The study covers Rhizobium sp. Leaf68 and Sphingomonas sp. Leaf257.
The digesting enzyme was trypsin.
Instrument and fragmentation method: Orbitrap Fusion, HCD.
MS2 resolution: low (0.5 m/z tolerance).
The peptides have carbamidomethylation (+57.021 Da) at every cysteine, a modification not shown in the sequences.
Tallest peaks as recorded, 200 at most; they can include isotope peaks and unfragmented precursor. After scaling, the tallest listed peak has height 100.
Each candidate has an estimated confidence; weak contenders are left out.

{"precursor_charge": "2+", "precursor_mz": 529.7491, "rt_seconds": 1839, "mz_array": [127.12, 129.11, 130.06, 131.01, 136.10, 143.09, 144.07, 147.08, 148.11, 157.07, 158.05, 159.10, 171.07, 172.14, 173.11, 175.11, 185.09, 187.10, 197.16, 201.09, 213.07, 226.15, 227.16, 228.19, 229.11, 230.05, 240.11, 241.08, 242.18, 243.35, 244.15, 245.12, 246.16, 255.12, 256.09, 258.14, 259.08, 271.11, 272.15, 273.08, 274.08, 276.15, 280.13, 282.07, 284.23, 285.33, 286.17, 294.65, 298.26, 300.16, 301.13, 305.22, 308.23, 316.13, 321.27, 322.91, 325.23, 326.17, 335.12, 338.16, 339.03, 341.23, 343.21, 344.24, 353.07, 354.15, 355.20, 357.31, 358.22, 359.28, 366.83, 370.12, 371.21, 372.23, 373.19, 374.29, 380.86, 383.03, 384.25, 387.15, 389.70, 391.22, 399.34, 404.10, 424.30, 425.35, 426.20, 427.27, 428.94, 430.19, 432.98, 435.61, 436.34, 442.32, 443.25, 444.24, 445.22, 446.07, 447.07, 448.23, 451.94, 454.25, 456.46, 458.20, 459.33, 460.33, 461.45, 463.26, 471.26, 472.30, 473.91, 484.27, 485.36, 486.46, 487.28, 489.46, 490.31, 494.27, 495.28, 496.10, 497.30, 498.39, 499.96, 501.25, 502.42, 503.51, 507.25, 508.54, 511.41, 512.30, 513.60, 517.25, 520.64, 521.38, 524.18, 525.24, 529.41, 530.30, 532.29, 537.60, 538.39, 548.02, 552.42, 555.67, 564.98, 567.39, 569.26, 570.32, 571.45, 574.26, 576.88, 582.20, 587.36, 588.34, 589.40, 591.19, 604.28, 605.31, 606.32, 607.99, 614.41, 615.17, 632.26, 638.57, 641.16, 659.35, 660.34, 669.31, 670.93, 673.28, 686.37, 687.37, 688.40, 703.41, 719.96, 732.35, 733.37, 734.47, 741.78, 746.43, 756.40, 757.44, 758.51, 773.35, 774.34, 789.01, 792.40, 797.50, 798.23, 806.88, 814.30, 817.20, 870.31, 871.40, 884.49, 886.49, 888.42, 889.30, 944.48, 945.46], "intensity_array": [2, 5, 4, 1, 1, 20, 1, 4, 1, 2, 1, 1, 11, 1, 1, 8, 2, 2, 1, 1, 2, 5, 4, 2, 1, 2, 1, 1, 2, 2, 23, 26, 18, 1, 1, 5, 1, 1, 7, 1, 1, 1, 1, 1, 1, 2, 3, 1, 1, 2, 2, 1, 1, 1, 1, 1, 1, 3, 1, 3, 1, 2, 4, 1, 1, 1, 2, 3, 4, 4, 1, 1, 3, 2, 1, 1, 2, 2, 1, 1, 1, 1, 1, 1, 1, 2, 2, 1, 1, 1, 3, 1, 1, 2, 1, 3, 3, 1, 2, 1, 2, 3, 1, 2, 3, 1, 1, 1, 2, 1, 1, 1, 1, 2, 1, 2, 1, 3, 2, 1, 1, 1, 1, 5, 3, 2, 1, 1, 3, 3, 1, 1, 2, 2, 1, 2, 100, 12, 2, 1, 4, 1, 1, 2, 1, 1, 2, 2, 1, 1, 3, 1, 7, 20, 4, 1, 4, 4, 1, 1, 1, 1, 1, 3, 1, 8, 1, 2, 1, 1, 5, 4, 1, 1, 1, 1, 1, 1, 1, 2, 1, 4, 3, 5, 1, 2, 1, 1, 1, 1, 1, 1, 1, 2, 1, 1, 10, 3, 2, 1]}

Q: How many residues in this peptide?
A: 9 amino acid residues.

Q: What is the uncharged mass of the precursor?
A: 1057.484 Da = 2 × (m/z − 1.00728).

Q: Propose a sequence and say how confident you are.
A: GLDNASYYR (0.99)

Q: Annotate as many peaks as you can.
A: 136.10: immonium Y, 143.09: a2+, 171.07: b2+, 175.11: y1+, 258.14: a3+, 286.17: b3+, 338.16: y2+, 471.26: b5+, 501.25: y3+, 588.34: y4+, 589.40: y4+ isotope, 659.35: y5+, 660.34: y5+ isotope, 773.35: y6+, 774.34: y6+ isotope, 888.42: y7+, 889.30: y7+ isotope

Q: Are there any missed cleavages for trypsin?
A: The peptide contains none.